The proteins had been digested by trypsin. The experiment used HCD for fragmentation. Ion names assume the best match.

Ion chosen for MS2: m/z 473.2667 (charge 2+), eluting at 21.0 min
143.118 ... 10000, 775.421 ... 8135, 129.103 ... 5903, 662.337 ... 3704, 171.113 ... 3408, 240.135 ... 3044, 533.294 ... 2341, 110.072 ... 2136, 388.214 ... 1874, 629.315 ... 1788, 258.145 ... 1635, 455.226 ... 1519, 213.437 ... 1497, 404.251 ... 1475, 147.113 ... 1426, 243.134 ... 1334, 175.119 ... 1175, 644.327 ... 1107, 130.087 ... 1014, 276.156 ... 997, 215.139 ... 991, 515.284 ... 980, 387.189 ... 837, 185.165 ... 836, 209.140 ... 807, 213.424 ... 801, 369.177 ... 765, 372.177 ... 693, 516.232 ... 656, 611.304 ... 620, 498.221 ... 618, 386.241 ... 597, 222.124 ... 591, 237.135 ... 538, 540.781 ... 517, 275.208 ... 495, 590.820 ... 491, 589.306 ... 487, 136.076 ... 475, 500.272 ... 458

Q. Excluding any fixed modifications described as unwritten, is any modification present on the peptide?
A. No.

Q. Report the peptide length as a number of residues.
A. 8 residues in total.

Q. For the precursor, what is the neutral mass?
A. Using (m/z − 1.00728) × 2, the mass is 944.519 Da.

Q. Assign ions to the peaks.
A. 147.113 (y1 +K), 276.156 (y2 +E), 404.251 (y3 +K), 533.294 (y4 +E), 662.337 (y5 +E), 775.421 (y6 +L), 388.214 (y6²⁺), 171.113 (b2 +AV), 129.103 (y1-H2O), 130.087 (y1-NH3), 258.145 (y2-H2O), 386.241 (y3-H2O), 515.284 (y4-H2O), 644.327 (y5-H2O), 143.118 (a2), 215.139 (int LE-CO), 243.134 (int LE), 369.177 (int EEK-H2O), 372.177 (int LEE), 387.189 (int EEK), 500.272 (int LEEK), 516.232 (int EEKE)

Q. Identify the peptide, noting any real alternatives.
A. AVLEEKEK
Probability correct: 0.99

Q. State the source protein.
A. Kinectin (KTN1, Q86UP2, Homo sapiens), residues 881 to 888.

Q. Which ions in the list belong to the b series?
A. b2.

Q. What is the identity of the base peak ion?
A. m/z 143.118: a2, the first 2 residues (AV), charge 1+, minus CO.